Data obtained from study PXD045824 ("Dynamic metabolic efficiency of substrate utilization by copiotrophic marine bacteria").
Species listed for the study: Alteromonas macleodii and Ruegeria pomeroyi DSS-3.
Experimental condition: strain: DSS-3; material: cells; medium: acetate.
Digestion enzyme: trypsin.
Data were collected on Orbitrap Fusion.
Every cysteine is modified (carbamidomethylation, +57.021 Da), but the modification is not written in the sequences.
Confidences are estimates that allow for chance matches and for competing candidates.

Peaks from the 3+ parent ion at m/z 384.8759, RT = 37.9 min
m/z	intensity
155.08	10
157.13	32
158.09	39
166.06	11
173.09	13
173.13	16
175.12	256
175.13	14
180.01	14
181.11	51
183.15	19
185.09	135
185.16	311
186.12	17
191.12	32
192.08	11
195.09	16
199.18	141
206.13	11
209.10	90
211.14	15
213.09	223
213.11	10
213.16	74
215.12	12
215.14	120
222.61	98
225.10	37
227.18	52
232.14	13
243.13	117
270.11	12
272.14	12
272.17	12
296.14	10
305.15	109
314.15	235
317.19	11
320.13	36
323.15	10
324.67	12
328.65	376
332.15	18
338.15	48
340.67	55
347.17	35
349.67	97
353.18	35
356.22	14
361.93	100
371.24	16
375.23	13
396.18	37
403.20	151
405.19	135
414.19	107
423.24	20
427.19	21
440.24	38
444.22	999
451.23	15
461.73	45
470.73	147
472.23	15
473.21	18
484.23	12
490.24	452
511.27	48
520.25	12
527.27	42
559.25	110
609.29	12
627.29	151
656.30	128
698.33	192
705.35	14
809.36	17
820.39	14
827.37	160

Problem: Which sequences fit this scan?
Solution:
  VLIEAHSGGNR | 99%

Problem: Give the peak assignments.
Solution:
- y1+, 175.12
- y4+, 403.20
- y5+, 490.24
- y6+, 627.29
- y6++, 314.15
- y7+, 698.33
- y7++, 349.67
- y8+, 827.37
- y8++, 414.19
- y9++, 470.73
- y10++, 527.27
- b2+, 213.16
- y1-NH3+, 158.09
- y2-NH3+, 272.14
- y5-H2O+, 472.23
- y5-NH3+, 473.21
- y6-H2O+, 609.29
- y6-H2O++, 305.15
- y7-H2O++, 340.67
- y8-H2O+, 809.36
- y8-H2O++, 405.19
- y9-H2O++, 461.73
- a2+, 185.16
- internal AH-CO, 181.11
- internal LI-CO, 199.18
- internal AH, 209.10
- internal IE-CO, 215.14
- internal HS, 225.10
- internal LI, 227.18
- internal IE, 243.13
- internal AHS, 296.14
- internal EAH-H2O, 320.13
- internal EAH, 338.15
- internal LIE, 356.22

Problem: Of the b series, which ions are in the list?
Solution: b2.

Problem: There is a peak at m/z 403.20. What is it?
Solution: The ion observed at m/z 403.20 is y4+. It represents the last 4 residues (GGNR), charge 1+.

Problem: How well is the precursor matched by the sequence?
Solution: Error +1.0 ppm vs. calculated m/z 384.8755.

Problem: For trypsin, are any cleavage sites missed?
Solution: It has none.